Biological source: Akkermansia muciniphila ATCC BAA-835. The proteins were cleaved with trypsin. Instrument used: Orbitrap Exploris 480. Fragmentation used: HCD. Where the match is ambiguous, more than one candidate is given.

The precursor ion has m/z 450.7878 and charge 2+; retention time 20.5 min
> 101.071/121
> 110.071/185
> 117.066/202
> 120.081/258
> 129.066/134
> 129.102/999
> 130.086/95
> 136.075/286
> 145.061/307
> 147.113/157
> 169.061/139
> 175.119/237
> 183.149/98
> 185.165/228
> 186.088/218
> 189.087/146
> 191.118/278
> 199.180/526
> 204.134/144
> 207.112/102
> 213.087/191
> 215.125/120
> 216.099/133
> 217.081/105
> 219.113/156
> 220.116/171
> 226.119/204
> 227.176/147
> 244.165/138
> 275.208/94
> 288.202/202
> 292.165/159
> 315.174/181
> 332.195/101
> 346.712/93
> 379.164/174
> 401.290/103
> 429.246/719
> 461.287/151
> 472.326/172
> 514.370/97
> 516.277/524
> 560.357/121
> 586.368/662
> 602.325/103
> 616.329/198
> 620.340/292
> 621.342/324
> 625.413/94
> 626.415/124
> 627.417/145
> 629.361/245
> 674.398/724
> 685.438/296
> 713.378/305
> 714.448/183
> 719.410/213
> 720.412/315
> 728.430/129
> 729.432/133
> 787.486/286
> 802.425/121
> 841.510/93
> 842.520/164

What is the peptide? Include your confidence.
#1 LLNVWKK: almost certain, 99%

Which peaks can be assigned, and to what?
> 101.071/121 [?]
> 110.071/185 [?]
> 117.066/202 [?]
> 120.081/258 [?]
> 129.066/134 [?]
> 129.102/999 [y1-H2O]
> 130.086/95 [y1-NH3]
> 136.075/286 [?]
> 145.061/307 [?]
> 147.113/157 [y1]
> 169.061/139 [?]
> 175.119/237 [?]
> 183.149/98 [?]
> 185.165/228 [?]
> 186.088/218 [?]
> 189.087/146 [?]
> 191.118/278 [?]
> 199.180/526 [a2]
> 204.134/144 [?]
> 207.112/102 [?]
> 213.087/191 [?]
> 215.125/120 [?]
> 216.099/133 [?]
> 217.081/105 [?]
> 219.113/156 [?]
> 220.116/171 [?]
> 226.119/204 [?]
> 227.176/147 [b2]
> 244.165/138 [?]
> 275.208/94 [y2]
> 288.202/202 [?]
> 292.165/159 [?]
> 315.174/181 [?]
> 332.195/101 [?]
> 346.712/93 [?]
> 379.164/174 [?]
> 401.290/103 [?]
> 429.246/719 [?]
> 461.287/151 [y3]
> 472.326/172 [?]
> 514.370/97 [?]
> 516.277/524 [?]
> 560.357/121 [y4]
> 586.368/662 [?]
> 602.325/103 [?]
> 616.329/198 [?]
> 620.340/292 [?]
> 621.342/324 [?]
> 625.413/94 [?]
> 626.415/124 [?]
> 627.417/145 [?]
> 629.361/245 [?]
> 674.398/724 [y5]
> 685.438/296 [?]
> 713.378/305 [?]
> 714.448/183 [?]
> 719.410/213 [?]
> 720.412/315 [?]
> 728.430/129 [?]
> 729.432/133 [?]
> 787.486/286 [y6]
> 802.425/121 [?]
> 841.510/93 [?]
> 842.520/164 [?]
Likely co-fragmented peptide: SGAYKLVISPQGK (3+, m/z 449.93): 145.06 is b2, 204.13 is y2, 216.10 is b3, 332.20 is y3, 379.16 is b4, 429.25 is y4, 516.28 is y5, 620.34 is b6, 629.36 is y6, 719.41 is b7, 728.43 is y7, 841.51 is y8